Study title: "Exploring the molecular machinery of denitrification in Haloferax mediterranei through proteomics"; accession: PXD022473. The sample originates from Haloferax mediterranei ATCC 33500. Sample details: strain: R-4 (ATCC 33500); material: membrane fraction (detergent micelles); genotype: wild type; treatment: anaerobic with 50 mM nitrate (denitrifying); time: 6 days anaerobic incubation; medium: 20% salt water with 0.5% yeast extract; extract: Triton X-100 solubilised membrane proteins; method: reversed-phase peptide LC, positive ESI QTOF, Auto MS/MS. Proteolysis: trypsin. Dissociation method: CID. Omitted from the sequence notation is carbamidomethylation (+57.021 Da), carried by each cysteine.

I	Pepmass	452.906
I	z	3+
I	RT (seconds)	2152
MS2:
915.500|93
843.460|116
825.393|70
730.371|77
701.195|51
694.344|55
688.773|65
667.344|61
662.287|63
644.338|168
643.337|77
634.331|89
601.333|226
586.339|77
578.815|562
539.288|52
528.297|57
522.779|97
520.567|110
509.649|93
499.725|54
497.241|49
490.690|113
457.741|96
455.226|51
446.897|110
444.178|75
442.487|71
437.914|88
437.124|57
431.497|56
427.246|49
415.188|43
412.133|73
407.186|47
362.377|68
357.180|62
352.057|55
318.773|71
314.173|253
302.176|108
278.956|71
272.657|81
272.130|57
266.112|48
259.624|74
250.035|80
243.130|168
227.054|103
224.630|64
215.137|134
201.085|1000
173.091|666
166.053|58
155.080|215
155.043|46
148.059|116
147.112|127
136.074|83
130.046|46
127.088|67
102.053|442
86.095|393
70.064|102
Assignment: AELEALEGPDGKK (99%)
Formula: C58H97N15O22; Theoretical neutral mass: 1355.6933 Da; Matched intensity: 48%; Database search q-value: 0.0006; Neutral mass: 1355.696 Da; Stretches of unproven order: E4-A5, P9-K12
Identified fragments: 147.112 = y1, 272.657 = y5 2+, 601.333 = y6, 730.371 = y7, 843.460 = y8, 578.815 = y11 2+, 643.337 = y12 2+, 201.085 = b2, 314.173 = b3, 357.180 = y7-NH3 2+, 634.331 = y12-H2O 2+, 173.091 = a2, 446.897 = parent-H2O 3+, 70.064 = imm P, 86.095 = imm L/I